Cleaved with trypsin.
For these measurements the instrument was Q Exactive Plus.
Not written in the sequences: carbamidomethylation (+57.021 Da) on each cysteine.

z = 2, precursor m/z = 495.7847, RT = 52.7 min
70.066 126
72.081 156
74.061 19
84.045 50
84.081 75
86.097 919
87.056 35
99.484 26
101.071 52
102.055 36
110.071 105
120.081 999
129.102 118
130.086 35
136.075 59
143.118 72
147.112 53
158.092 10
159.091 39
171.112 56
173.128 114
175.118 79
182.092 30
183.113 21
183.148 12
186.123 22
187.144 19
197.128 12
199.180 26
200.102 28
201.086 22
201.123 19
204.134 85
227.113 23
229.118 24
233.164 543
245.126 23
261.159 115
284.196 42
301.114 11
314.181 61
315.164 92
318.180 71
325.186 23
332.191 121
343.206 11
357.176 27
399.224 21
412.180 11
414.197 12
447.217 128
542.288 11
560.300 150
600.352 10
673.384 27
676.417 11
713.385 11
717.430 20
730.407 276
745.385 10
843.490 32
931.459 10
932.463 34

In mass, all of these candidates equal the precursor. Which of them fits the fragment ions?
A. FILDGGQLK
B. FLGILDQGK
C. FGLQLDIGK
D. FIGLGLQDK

FLGILDQGK, candidate B. For the b and y ions, the match counts are 4 for A, 10 for B, 5 for C and 7 for D.

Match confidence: 99%
Fragment matches:
m/z 120.08: Imm-F
m/z 86.10: Imm-L/I
m/z 233.16: a2
m/z 730.41: y7
m/z 560.30: y5
m/z 447.22: y4
m/z 332.19: y3
m/z 129.10: y1-H2O
m/z 261.16: b2
m/z 315.16: y3-NH3
m/z 204.13: y2
m/z 84.08: Imm-K-NH3
m/z 143.12: internal LG-CO
m/z 318.18: b3
m/z 314.18: y3-H2O
m/z 171.11: internal LG
m/z 147.11: y1
m/z 101.07: Imm-Q
m/z 84.05: Imm-Q-NH3
m/z 284.20: internal LGI
m/z 130.09: y1-NH3
m/z 843.49: y8
m/z 357.18: internal LDQ
m/z 673.38: y6
m/z 229.12: internal LD
m/z 186.12: y2-H2O
m/z 399.22: internal GILD
m/z 201.12: internal LD-CO
m/z 414.20: internal LDQG
m/z 713.39: y7-NH3
m/z 301.11: internal DQG
m/z 542.29: y5-H2O